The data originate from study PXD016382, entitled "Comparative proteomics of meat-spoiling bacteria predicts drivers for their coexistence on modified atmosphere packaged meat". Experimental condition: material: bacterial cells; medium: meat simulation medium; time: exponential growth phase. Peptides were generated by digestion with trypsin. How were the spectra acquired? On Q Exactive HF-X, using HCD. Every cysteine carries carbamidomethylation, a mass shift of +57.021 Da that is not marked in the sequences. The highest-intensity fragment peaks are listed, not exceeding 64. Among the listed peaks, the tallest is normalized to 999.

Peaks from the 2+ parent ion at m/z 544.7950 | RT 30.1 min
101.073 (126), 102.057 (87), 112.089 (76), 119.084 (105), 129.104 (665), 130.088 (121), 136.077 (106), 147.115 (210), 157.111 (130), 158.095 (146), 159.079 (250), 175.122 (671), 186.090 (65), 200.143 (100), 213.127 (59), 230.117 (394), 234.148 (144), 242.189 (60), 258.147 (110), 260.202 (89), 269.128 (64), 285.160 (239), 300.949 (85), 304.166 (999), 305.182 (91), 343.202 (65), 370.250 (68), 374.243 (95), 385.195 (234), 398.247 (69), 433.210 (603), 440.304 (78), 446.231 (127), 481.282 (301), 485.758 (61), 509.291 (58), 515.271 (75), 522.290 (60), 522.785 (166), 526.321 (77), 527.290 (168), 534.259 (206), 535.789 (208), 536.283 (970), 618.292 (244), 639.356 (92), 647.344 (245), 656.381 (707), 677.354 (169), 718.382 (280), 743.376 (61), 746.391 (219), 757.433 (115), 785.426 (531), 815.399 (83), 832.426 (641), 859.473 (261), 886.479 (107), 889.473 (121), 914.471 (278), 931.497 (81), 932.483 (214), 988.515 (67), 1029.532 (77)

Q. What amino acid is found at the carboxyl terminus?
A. Arginine, written R.

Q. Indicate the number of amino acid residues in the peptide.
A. Peptide length = 9 residues.

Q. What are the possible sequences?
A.
1. RGLITDEER (high)

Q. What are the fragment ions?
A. 102.057 imm E, 112.089 imm R-NH3, 157.111 y1-H2O, 158.095 y1-NH3, 175.122 y1, 304.166 y2, 433.210 y3, 440.304 b4, 535.789 parent-H2O(2+), 536.283 parent-NH3(2+), 639.356 b6-NH3, 656.381 b6, 757.433 a7, 785.426 b7, 886.479 a8, 914.471 b8, 932.483 y8

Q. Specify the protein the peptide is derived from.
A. DNA-directed RNA polymerase subunit beta' (rpoC, A0AB35G0Q7, Leuconostoc gelidum), residues 690 to 698 (not unique: other genes encoding it, 3).

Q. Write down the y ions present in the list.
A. y1, y2, y3 and y8.

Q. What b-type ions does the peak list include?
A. b4, b6, b7 and b8.